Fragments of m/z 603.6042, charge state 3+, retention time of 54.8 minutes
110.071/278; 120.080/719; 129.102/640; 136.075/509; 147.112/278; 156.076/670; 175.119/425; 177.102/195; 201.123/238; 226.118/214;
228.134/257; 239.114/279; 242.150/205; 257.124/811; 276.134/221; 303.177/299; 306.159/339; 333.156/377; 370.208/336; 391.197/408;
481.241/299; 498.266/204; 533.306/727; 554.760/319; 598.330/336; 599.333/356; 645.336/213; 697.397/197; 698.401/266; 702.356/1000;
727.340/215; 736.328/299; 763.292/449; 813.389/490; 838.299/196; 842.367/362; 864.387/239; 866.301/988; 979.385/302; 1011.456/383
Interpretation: KEAESCDCLQGFQITH
Reliability: 50%
Not ruled out: KEAESCDCLQGFQLTH (prob. 50%)
The I/L forms fit the peaks equally well.
Precursor neutral mass: 1807.791 Da
Ions assigned (top candidate):
110.071/278 <imm(H)>; 120.080/719 <imm(F)>; 129.102/640 <?>; 136.075/509 <?>; 147.112/278 <?>; 156.076/670 <y1>; 175.119/425 <?>; 177.102/195 <?>; 201.123/238 <?>; 226.118/214 <?>;
228.134/257 <?>; 239.114/279 <y2-H2O>; 242.150/205 <internal LQ>; 257.124/811 <y2>; 276.134/221 <internal FQ>; 303.177/299 <?>; 306.159/339 <?>; 333.156/377 <internal QGF>; 370.208/336 <y3>; 391.197/408 <?>;
481.241/299 <y4-NH3>; 498.266/204 <y4>; 533.306/727 <?>; 554.760/319 <?>; 598.330/336 <?>; 599.333/356 <?>; 645.336/213 <y5>; 697.397/197 <?>; 698.401/266 <?>; 702.356/1000 <y6>;
727.340/215 <?>; 736.328/299 <?>; 763.292/449 <b7>; 813.389/490 <y7-NH3>; 838.299/196 <?>; 842.367/362 <?>; 864.387/239 <?>; 866.301/988 <b8>; 979.385/302 <b9>; 1011.456/383 <?>

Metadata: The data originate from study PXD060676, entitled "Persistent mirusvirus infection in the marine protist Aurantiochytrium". Cell pellets lysed in NP-40/deoxycholate buffer, benzonase-treated, SDS/DTT denatured, alkylated, bead-based (SP3-like) cleanup, trypsin/Lys-C digestion, SPE desalting; nanoLC C18 on Orbitrap Fusion Lumos, DDA or DIA with three gas-phase m/z range injections. Sample conditions: organism: Aurantiochytrium limacinum; strain: ATCC MYA-1381. Protease for the digest: trypsin. The spectra come from Orbitrap Fusion Lumos, and fragmentation was by HCD.